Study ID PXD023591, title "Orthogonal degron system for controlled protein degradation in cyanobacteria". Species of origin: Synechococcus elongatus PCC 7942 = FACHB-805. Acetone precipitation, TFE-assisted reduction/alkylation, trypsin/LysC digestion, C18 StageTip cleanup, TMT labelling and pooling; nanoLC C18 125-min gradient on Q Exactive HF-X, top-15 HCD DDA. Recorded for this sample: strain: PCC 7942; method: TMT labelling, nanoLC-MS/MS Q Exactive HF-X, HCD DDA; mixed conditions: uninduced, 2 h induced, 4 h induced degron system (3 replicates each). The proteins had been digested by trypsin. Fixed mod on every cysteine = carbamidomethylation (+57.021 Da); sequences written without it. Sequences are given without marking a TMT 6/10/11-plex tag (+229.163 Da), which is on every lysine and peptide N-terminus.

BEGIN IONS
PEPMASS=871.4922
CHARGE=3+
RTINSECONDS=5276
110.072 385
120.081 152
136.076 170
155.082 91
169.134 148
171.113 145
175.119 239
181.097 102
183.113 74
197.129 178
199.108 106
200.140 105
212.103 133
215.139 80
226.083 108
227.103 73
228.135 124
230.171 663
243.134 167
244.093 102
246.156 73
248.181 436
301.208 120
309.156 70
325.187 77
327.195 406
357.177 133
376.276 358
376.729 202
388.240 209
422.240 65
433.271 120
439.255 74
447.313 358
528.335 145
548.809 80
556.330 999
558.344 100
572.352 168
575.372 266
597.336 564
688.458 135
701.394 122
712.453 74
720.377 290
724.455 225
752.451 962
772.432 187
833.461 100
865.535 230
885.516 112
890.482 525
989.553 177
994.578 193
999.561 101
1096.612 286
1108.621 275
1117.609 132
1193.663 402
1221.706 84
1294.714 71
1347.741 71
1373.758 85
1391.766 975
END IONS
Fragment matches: [(169.134, "internal PV-CO"), (171.113, "internal PT-CO"), (175.119, "y1"), (181.097, "internal PT-H2O"), (197.129, "internal PV"), (199.108, "internal PT"), (200.140, "internal NL-CO"), (212.103, "internal PN"), (215.139, "internal LE-CO"), (226.083, "internal EN-H2O"), (228.135, "internal NL"), (230.171, "tag ion"), (243.134, "internal LE"), (244.093, "internal EN"), (246.156, "y2"), (301.208, "b1"), (309.156, "internal PPN"), (325.187, "internal NLP"), (357.177, "internal LEN"), (388.240, "b2"), (422.240, "internal PPNL"), (439.255, "internal PVLE"), (528.335, "a4"), (548.809, "y11++"), (556.330, "b4"), (572.352, "y6"), (597.336, "y12++"), (701.394, "y7"), (724.455, "a6"), (752.451, "b6"), (772.432, "y8"), (865.535, "b7"), (885.516, "y9"), (994.578, "b8"), (999.561, "y10"), (1096.612, "y11"), (1108.621, "b9"), (1193.663, "y12"), (1221.706, "b10"), (1294.714, "y13"), (1373.758, "y14-H2O"), (1391.766, "y14")]
Peptide call: ASPAPVLENLPTPPNLAEAAAIAR
Assignment confidence: very strong
Alternative assignments: none in contention
PTMs: only the fixed ones
Precursor error: +0.4 ppm
Share of listed intensity explained: 67%
Order not fixed by the main ion series: P3-A4, P5-V6, A19-I22
Probable co-eluting peptide: FVEDLGVQVIGGCCGTKPEHIAQLAEVATQLQAK (5+), giving y1 376.276, y2 447.313, y3 575.372, y4 688.458, b4 720.377, b5 833.461, b6 890.482, b7 989.553, b8 1117.609